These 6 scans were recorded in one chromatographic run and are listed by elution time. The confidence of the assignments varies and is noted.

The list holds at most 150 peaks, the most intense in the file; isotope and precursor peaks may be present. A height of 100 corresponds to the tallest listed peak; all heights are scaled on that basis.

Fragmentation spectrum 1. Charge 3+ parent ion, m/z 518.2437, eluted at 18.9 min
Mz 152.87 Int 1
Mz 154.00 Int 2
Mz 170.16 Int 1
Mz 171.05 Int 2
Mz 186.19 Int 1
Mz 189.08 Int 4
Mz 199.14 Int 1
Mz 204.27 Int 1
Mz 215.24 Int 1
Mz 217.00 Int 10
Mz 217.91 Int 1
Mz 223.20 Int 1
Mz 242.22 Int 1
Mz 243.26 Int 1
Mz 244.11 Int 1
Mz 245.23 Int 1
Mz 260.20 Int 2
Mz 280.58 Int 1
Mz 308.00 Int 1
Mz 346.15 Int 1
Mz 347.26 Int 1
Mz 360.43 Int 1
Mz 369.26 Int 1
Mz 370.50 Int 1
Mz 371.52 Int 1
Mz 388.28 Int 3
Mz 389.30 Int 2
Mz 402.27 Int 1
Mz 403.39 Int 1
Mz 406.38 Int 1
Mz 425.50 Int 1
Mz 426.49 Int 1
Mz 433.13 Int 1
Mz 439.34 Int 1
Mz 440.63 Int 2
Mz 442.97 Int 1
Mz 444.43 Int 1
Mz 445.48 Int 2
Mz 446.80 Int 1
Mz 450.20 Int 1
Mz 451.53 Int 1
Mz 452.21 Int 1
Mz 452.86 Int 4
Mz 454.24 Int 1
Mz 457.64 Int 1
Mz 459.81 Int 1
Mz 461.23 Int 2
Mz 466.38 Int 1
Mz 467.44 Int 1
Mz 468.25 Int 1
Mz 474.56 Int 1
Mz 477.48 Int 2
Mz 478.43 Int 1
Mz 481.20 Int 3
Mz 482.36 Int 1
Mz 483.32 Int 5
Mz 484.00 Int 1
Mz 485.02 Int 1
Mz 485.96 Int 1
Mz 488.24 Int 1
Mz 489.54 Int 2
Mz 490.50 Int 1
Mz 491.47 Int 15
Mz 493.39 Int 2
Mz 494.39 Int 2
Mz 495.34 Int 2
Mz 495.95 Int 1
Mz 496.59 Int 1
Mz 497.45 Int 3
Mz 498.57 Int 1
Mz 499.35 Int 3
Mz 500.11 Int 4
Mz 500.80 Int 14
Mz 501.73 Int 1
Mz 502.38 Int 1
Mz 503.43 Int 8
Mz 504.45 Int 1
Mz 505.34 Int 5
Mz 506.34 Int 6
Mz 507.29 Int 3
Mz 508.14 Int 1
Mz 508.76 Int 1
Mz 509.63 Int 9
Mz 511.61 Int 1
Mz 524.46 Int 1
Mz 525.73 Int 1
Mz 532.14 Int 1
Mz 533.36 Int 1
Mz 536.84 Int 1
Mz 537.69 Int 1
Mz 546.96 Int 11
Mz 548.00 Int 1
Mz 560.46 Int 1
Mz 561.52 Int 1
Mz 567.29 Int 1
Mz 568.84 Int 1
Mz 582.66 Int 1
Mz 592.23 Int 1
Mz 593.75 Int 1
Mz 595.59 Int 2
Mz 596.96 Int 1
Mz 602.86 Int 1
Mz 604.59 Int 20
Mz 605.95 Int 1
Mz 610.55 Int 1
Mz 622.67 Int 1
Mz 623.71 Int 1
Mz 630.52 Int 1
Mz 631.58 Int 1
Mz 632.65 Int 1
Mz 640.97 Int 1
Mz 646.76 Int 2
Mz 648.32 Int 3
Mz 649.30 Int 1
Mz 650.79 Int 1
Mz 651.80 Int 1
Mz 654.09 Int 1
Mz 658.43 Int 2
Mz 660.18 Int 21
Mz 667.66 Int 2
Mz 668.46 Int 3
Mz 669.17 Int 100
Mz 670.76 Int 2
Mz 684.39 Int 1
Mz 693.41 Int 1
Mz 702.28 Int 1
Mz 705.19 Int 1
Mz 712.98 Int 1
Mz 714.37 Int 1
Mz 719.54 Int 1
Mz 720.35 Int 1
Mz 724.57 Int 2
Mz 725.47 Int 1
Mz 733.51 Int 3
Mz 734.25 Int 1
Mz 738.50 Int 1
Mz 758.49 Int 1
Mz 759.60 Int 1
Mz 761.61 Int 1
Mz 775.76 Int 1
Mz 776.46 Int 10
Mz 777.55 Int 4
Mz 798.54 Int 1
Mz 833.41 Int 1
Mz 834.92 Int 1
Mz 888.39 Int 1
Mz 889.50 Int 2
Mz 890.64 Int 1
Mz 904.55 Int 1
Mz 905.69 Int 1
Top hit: no reliable match

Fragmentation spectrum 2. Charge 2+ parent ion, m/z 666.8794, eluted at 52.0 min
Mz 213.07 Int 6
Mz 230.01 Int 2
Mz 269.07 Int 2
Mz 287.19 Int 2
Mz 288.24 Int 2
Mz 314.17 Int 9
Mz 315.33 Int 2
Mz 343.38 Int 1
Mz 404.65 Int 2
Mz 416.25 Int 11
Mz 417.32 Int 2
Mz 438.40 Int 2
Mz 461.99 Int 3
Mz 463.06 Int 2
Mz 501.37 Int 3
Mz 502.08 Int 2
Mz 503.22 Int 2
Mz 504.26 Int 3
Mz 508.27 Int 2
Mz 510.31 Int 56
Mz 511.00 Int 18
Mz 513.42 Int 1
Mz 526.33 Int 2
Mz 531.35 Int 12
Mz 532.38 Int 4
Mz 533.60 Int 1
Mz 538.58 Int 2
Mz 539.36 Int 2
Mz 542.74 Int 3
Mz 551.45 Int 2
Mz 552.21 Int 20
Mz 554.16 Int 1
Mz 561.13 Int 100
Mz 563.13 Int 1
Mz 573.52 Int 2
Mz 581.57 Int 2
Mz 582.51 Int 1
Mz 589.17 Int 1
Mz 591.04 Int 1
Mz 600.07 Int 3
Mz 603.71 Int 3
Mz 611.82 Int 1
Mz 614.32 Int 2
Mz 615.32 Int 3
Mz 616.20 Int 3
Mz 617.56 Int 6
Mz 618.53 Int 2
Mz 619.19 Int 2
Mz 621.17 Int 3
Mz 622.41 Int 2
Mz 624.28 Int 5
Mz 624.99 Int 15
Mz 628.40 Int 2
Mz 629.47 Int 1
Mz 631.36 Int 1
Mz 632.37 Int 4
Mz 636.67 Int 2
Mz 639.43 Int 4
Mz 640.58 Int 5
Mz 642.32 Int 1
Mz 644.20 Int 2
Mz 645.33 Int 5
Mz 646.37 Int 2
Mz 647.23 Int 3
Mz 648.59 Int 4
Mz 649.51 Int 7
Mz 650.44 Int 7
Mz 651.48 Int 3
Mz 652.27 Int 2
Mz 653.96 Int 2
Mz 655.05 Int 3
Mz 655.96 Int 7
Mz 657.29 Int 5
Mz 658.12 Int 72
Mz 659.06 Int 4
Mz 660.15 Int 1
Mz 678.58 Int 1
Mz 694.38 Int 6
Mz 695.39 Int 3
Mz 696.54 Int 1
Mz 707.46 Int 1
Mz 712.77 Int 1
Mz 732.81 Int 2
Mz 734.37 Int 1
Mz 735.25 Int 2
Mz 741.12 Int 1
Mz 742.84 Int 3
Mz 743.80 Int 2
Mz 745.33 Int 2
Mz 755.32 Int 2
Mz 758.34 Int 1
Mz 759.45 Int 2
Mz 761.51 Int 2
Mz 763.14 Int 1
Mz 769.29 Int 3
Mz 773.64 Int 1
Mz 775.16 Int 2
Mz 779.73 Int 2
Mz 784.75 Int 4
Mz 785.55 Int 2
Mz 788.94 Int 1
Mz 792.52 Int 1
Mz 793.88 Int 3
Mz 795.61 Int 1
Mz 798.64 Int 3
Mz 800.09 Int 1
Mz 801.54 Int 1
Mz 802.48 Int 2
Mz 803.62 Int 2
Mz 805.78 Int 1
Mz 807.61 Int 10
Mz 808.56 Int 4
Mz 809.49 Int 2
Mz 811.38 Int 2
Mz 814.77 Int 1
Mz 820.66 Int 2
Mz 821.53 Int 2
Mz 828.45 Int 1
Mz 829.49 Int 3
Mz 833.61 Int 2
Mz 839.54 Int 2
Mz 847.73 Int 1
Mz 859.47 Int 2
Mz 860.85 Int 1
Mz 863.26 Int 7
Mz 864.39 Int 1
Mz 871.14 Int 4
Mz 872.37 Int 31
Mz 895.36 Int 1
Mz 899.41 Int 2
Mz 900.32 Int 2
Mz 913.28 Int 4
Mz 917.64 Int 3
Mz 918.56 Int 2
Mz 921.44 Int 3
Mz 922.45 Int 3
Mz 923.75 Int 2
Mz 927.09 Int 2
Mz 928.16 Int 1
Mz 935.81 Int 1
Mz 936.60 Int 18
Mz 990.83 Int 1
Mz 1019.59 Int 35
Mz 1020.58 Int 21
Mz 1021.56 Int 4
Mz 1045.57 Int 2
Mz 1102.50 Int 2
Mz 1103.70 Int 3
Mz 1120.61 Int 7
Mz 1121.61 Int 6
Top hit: VLTPDLYN[Deamidated]KLR
Certainty: 0.99
Assigned peaks: b2 (213.07), y2 (288.24), b3 (314.17), y3 (416.25), y3 iso1 (417.32), y8++ (510.31), y4 (531.35), y4 iso1 (532.38), y9++ (561.13), b6 (639.43), precursor-H2O++ (658.12), y5 (694.38), y5 iso1 (695.39), y6 (807.61), y6 iso1 (808.56), y7 (922.45), y8 (1019.59), y8 iso1 (1020.58), y9-H2O (1102.50), y9 (1120.61), y9 iso1 (1121.61)

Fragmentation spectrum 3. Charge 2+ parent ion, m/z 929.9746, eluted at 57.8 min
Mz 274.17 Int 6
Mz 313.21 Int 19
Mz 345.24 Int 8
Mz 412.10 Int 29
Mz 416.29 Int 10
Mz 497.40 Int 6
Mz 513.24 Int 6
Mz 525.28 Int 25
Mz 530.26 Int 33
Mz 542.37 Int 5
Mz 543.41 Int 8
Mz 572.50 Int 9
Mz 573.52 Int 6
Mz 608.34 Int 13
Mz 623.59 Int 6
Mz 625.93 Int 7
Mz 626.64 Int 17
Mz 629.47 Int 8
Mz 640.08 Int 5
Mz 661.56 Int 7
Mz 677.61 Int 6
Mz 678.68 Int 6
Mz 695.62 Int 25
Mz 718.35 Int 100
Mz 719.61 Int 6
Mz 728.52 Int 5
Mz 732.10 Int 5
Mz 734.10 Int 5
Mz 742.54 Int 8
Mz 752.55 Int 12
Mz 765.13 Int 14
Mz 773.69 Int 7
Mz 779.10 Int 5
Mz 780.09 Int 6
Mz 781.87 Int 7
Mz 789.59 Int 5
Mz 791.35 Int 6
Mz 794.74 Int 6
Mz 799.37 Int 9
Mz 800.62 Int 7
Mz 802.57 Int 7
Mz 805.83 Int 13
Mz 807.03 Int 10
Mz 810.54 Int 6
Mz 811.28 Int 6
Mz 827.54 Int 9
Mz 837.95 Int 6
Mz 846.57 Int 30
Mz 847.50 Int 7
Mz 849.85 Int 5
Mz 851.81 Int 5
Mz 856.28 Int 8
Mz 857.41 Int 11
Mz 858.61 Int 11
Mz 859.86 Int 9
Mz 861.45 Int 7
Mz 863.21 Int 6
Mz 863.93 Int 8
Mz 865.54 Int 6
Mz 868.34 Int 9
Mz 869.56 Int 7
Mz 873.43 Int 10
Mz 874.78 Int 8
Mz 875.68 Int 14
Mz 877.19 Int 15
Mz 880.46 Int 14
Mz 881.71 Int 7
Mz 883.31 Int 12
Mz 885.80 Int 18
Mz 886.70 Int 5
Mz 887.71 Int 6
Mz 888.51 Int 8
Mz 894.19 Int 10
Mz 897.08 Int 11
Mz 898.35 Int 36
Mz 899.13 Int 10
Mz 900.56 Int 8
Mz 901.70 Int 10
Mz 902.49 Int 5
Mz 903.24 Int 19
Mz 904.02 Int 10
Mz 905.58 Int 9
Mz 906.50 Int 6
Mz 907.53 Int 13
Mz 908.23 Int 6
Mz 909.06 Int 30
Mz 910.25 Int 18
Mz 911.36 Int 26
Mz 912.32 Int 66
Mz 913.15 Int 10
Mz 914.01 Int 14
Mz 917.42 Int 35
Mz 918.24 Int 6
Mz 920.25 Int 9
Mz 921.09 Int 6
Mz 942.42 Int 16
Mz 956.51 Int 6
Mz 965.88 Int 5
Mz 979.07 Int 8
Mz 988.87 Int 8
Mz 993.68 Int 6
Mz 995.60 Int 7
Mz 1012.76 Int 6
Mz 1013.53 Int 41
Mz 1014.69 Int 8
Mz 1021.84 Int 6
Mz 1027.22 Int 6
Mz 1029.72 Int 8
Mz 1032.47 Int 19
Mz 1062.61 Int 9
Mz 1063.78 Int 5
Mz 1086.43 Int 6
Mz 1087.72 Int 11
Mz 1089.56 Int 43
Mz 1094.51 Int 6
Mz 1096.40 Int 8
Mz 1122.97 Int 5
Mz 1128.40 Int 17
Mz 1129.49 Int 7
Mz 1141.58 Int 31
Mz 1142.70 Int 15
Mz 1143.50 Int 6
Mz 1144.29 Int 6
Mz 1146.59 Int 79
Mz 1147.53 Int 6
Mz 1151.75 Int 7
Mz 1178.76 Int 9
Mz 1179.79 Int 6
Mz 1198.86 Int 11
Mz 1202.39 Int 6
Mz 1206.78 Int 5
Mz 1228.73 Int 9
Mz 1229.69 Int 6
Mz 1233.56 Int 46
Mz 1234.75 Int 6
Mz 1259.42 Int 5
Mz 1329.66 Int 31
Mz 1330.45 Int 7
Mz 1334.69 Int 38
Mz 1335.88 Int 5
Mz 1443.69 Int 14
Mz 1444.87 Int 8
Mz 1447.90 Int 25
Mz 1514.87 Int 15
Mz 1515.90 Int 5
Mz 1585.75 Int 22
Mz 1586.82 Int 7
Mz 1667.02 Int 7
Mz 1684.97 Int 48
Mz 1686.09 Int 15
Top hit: [Carbamidomethyl]-AIAVLTSGGDAQGMNAAVR
Certainty: 0.75
Assigned peaks: y2 (274.17), b3 (313.21), y3 (345.24), y4 (416.29), a5 (497.40), y5-NH3 (513.24), b5 (525.28), y5 (530.26), b6-H2O (608.34), y7 (718.35), b9 (827.54), y8 (846.57), y8 iso1 (847.50), y9 (917.42), y9 iso1 (918.24), b10 (942.42), b11-H2O (995.60), b11 (1013.53), b11 iso1 (1014.69), y10 (1032.47), y11 (1089.56), b12 (1141.58), b12 iso1 (1142.70), y12 (1146.59), y12 iso1 (1147.53), y13 (1233.56), y13 iso1 (1234.75), b14 (1329.66), y14 (1334.69), y14 iso1 (1335.88), b15 (1443.69), b15 iso1 (1444.87), b16 (1514.87), b16 iso1 (1515.90), b17 (1585.75), b17 iso1 (1586.82), b18 (1684.97), b18 iso1 (1686.09)

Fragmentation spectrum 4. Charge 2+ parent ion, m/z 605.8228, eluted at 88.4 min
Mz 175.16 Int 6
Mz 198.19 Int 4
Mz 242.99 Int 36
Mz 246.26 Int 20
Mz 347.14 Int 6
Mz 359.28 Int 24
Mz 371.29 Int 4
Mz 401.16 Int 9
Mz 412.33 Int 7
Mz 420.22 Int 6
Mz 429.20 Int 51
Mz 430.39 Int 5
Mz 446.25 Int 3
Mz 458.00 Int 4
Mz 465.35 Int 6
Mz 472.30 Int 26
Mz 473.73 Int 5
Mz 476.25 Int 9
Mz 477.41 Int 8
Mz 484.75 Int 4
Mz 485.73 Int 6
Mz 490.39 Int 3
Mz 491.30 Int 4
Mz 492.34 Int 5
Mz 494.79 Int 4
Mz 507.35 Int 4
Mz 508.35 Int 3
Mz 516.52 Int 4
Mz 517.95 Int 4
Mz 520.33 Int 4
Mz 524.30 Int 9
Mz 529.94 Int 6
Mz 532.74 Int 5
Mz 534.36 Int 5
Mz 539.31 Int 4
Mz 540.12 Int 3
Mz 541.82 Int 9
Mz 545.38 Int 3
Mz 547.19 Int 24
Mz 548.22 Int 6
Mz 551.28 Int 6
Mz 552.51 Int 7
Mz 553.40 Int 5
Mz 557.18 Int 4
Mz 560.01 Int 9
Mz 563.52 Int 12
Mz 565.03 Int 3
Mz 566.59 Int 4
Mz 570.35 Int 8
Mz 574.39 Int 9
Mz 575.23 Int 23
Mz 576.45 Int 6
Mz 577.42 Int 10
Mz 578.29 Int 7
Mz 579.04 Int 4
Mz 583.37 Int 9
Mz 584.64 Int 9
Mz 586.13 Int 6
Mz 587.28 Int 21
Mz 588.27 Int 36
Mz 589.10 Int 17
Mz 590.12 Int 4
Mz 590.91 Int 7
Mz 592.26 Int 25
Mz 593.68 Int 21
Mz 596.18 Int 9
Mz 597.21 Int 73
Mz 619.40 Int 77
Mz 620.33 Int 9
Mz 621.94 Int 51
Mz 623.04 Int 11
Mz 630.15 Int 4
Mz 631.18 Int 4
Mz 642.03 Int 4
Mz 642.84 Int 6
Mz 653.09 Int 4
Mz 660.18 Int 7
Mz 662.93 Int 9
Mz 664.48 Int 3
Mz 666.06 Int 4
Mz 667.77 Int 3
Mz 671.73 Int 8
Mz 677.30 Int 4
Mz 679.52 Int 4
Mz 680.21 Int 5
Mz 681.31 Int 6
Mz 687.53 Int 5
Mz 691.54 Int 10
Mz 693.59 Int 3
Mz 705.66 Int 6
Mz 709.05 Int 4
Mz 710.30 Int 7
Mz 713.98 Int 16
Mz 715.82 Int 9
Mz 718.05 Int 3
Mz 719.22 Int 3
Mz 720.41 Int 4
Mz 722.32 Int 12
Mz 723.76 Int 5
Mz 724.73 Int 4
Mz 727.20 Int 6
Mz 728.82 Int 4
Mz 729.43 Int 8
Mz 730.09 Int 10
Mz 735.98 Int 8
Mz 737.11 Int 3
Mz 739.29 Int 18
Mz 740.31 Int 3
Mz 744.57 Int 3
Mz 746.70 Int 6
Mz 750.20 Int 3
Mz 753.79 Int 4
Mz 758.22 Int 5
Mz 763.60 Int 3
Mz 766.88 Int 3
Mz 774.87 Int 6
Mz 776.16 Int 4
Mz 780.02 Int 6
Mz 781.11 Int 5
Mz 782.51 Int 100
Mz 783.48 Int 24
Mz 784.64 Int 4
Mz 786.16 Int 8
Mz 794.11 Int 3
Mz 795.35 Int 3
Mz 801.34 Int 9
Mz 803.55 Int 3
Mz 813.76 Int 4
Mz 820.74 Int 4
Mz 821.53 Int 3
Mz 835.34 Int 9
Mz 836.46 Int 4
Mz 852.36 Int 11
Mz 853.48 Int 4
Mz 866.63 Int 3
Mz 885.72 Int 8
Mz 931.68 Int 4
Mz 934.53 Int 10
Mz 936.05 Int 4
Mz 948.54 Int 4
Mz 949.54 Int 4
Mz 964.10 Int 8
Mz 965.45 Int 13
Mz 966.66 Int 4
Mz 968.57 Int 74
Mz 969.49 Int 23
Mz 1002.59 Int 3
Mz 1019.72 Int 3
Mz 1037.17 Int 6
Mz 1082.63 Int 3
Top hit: [Carbamidomethyl]-ANWYFLLAR
Certainty: 0.50
Assigned peaks: y1 (175.16), b2 (242.99), y2 (246.26), y3 (359.28), a3 (401.16), b3 (429.20), b3 iso1 (430.39), y4 (472.30), y8++ (541.82), b4-NH3 (575.23), b4 (592.26), precursor-H2O++ (597.21), y5 (619.40), y5 iso1 (620.33), b5-NH3 (722.32), b5 (739.29), b5 iso1 (740.31), y6 (782.51), y6 iso1 (783.48), b6-NH3 (835.34), b6-NH3 iso1 (836.46), b6 (852.36), b6 iso1 (853.48), b7 (965.45), y7 (968.57), y7 iso1 (969.49), y8 (1082.63)

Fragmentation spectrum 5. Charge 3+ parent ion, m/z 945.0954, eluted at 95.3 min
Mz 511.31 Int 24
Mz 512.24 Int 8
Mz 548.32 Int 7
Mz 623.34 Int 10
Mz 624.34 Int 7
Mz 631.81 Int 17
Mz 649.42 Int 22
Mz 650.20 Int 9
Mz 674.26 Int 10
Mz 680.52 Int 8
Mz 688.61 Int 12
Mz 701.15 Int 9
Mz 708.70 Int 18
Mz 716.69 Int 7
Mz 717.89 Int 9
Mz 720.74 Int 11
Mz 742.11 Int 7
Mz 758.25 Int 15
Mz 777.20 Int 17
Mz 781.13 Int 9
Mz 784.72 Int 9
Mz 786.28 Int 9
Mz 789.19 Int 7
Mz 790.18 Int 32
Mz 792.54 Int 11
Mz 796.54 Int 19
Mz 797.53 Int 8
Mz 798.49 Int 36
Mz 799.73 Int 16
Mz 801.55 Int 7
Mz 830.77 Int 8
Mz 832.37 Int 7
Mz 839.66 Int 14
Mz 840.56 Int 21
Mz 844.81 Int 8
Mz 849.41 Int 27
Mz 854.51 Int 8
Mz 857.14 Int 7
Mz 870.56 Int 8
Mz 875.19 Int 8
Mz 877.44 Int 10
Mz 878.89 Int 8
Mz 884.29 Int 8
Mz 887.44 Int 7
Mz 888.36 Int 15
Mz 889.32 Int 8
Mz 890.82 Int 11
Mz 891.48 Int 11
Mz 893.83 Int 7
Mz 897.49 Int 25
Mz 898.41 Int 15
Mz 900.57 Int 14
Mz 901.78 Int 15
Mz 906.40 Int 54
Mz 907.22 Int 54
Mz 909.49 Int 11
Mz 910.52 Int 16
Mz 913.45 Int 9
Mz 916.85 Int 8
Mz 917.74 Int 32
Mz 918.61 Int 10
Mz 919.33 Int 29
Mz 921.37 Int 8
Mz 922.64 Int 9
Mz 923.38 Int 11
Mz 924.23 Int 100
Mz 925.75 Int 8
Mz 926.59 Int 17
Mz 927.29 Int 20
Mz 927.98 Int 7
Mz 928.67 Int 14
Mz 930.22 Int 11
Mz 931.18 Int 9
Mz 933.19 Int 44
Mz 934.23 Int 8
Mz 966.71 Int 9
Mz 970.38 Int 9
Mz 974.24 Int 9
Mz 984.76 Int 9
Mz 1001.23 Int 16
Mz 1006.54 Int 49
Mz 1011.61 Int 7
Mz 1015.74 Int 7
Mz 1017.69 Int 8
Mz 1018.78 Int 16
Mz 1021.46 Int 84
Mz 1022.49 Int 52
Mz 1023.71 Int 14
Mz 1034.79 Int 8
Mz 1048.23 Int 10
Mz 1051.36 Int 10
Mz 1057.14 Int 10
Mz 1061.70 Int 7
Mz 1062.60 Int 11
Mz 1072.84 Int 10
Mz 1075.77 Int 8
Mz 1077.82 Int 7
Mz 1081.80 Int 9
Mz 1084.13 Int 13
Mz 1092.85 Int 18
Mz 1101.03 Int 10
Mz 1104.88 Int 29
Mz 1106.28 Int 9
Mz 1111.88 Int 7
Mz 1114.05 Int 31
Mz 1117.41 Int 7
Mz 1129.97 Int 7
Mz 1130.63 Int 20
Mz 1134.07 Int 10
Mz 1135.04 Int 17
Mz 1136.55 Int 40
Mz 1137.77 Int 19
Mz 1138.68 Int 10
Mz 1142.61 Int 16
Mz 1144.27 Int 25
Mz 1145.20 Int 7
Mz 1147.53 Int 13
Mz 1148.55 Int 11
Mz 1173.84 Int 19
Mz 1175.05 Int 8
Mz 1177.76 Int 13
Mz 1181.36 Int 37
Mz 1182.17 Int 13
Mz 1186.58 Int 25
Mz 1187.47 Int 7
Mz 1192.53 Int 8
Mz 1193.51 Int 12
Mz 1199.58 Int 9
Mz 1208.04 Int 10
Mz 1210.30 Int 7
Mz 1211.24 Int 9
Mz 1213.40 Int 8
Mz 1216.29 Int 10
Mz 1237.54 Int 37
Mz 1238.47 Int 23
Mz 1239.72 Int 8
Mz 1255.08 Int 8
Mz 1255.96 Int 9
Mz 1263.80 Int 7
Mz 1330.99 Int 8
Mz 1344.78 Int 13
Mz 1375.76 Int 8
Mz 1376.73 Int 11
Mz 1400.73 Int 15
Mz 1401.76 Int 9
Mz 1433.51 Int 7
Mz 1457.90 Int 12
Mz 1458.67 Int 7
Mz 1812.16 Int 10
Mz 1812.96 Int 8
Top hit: LDWSHNFTNM[Oxidation]LGYTDPQFTELMR as its M+1 isotope
Certainty: 0.70
Alternatives: LDWSHNFTN[Deamidated]M[Oxidation]LGYTDPQFTELMR (prob. 0.10); LDWSHN[Deamidated]FTNM[Oxidation]LGYTDPQFTELMR (prob. 0.05)
Assigned peaks (first sequence): y4 (548.32), b10++ (631.81), y5 (649.42), b11++ (688.61), b12++ (716.69), y6 (796.54), y6 iso1 (797.53), b13++ (798.49), b15++ (906.40), y22+++ (907.22), y7 (924.23), y8 (1021.46), y8 iso1 (1022.49), y9 (1136.55), y10 (1237.54), y10 iso1 (1238.47), b21-H2O++ (1255.08), b11 (1375.76), y11 (1400.73), y11 iso1 (1401.76)

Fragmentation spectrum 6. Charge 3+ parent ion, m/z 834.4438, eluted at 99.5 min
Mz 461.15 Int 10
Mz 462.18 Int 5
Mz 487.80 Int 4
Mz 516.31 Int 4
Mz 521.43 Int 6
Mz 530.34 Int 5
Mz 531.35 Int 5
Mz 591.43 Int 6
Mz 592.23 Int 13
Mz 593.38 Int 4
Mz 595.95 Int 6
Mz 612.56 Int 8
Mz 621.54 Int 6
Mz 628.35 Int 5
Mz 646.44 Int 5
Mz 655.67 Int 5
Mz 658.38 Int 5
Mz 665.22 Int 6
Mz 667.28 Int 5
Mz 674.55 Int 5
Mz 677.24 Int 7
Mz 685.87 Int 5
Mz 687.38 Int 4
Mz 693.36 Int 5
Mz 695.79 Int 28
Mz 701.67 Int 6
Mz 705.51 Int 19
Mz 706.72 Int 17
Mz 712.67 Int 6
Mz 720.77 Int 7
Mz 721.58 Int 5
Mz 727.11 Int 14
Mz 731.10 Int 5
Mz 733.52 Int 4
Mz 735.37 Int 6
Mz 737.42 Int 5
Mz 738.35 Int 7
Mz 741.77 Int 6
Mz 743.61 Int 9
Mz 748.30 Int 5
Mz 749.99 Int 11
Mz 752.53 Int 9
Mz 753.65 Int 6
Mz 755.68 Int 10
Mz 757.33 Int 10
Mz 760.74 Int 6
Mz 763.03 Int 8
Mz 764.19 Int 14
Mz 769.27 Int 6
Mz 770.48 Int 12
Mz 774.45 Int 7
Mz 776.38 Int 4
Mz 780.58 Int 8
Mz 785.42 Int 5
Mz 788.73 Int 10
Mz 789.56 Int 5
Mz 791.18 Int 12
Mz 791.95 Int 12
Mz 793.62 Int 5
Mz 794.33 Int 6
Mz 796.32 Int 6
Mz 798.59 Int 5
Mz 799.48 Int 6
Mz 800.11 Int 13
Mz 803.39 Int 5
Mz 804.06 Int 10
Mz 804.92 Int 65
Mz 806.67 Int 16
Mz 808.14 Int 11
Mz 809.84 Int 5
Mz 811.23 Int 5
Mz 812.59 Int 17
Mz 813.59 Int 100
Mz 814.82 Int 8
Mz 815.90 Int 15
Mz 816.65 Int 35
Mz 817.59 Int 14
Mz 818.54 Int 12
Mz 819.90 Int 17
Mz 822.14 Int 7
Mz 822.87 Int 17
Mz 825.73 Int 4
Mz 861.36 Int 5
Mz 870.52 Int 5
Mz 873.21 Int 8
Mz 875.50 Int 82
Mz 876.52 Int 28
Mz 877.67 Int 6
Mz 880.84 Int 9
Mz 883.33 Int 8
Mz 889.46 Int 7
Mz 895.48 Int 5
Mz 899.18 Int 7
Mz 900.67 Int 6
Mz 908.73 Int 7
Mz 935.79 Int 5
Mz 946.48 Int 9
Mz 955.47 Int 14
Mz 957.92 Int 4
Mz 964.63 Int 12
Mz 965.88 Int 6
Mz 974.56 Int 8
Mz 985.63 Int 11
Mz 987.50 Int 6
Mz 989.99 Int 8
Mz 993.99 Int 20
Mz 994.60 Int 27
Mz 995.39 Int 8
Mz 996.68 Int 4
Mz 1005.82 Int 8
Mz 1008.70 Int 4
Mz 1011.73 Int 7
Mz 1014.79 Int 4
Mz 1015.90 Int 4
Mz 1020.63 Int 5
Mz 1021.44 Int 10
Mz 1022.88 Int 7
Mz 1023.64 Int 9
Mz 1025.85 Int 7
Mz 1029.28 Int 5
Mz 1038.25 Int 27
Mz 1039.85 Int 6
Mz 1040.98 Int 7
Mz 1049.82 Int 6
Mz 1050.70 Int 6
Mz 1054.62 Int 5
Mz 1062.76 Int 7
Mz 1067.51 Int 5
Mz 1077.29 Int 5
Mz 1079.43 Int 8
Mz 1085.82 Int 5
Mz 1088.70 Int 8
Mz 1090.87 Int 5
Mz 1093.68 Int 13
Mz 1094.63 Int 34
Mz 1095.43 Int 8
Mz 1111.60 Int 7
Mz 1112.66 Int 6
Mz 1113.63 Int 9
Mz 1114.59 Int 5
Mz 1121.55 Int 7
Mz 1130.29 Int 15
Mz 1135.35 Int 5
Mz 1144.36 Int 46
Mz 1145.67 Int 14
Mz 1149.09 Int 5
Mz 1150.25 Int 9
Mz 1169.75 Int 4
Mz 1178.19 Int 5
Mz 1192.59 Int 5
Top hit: ELTGLGN[Deamidated]ALKNPFGNVGLLMGEAGK
Certainty: 0.35
Alternatives: ELTGLGNALKN[Deamidated]PFGNVGLLMGEAGK (prob. 0.25); ELTGLGNALKNPFGN[Deamidated]VGLLMGEAGK (prob. 0.20); ELTGLGNALKNPFGNVGLLMGEAGK as its M+1 isotope (prob. 0.10)
Assigned peaks (first sequence): y5 (461.15), y6 (592.23), y6 iso1 (593.38), y7 (705.51), y15++ (752.53), b8 (757.33), b16-H2O++ (804.92), y16++ (816.65), b9 (870.52), y9 (875.50), y9 iso1 (876.52), b19++ (955.47), y10 (974.56), y20++ (994.60), b20++ (1021.44), y11 (1088.70), b11-H2O (1094.63), y23++ (1130.29), y12 (1145.67)

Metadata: Derived from Mus musculus. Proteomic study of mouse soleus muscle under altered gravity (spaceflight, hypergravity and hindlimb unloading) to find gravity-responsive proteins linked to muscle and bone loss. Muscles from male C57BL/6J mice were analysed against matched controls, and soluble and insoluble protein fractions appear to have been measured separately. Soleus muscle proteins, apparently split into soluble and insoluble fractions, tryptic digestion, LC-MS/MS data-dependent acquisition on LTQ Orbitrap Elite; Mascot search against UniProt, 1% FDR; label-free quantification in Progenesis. The enzyme used for digestion was trypsin. Fragment spectra were generated by CID and measured on LTQ Orbitrap Elite. Expect fragment mass errors of up to 0.5 m/z.